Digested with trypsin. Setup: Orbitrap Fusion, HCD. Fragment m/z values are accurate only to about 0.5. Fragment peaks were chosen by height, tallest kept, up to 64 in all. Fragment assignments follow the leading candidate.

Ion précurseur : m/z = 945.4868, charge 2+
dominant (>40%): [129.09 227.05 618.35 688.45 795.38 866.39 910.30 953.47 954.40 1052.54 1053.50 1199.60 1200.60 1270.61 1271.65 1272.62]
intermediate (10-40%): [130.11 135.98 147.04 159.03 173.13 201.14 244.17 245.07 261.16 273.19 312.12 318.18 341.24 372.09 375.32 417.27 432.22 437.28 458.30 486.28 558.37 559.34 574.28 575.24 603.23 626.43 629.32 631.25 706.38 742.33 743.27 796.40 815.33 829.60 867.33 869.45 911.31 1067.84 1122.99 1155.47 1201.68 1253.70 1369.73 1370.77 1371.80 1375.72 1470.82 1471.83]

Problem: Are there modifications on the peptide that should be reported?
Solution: No, nothing to report.

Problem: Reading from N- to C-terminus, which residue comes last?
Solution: R (arginine).

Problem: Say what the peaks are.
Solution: 159.03 imm(W) | 273.19 b3 | 312.12 y2 | 603.23 b6-17 | 795.38 y6 | 796.40 y6+i | 866.39 y7 | 867.33 y7+i | 910.30 y16^2 | 953.47 y8 | 954.40 y8+i | 1052.54 y9 | 1053.50 y9+i | 1199.60 y10 | 1253.70 y11-17 | 1270.61 y11 | 1271.65 y11+i | 1369.73 y12 | 1470.82 y13 | 1471.83 y13+i

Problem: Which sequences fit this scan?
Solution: ANSFTVAFVSAPSWLHR
Reliability: 0.99

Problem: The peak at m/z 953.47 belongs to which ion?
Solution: m/z 953.47 represents y8, namely the last 8 residues (SAPSWLHR), charge 1+.